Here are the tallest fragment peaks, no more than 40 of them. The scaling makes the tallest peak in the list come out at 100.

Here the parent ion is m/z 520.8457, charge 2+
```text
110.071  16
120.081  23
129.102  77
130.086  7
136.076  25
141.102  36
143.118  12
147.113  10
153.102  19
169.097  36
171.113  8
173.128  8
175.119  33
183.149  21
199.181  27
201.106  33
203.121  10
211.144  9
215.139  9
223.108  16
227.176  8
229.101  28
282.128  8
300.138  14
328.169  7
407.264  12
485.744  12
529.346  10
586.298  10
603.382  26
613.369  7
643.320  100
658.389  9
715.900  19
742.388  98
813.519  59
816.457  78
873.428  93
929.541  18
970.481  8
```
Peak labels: [(175.12, "y1"), (603.38, "y5"), (813.52, "y7"), (407.26, "y7^2+"), (211.14, "b2-17")]
Peptide call: KVPITTLLR (fairly confident, 90%)
Mods: none | Chemical formula: C48H89N13O12 | Error: +1.4 ppm | Matched intensity: 13% | Measured neutral mass: 1039.677 Da
Likely also present: APMVGTFYR (2+), giving b2 169.10, b3 300.14, y4 586.30, y5 643.32, y6 742.39, y7 873.43, y8 970.48

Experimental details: The proteins were cleaved with trypsin. MS/MS on Orbitrap Exploris 480, fragmentation by HCD.